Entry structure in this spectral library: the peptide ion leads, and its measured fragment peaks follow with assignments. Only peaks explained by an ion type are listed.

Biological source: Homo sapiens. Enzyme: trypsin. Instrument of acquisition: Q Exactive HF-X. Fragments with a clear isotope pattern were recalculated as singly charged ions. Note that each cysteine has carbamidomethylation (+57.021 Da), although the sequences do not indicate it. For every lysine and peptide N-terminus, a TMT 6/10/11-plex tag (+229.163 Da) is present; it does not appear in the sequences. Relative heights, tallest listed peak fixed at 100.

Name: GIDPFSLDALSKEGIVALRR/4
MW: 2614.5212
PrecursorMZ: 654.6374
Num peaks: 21
120.0807 65 immonium F
175.1189 69 y1
230.1700 51 whole tag
400.2753 9 b2
515.3028 100 b3
612.3553 24 b4
759.4232 13 b5
784.5146 13 y7
828.4434 21 b6-H2O
846.4559 15 b6
1074.5660 7 b8
1357.8486 13 y10
1470.9308 10 y11
1524.9452 8 y12-NH3
1541.9692 49 y12
1639.9642 15 y13-NH3
1656.9950 30 y13
1770.0818 11 y14
1840.0906 9 y15-NH3
1857.1150 25 y15
2615.5188 41 precursor
Assignment confidence: near certain

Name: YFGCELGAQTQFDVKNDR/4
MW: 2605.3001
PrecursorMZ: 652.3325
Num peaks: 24
101.0709 23 immonium Q
102.0549 25 immonium E
120.0808 26 immonium F
133.0431 14 immonium C(cam)
136.0758 10 immonium Y
175.1190 53 y1
230.1702 100 whole tag
393.2334 26 b1
540.3029 23 b2
597.3239 42 b3
729.3610 17 a4
757.3541 34 b4
858.4019 24 a5
860.5157 43 y5
886.3977 83 b5
975.5455 11 y6
1056.5012 10 b7
1122.6125 28 y7
1250.6697 22 y8
1351.7174 48 y9
1462.7515 19 y10-NH3
1479.7812 19 y10
1550.8127 17 y11
1607.8347 71 y12
Assignment confidence: near certain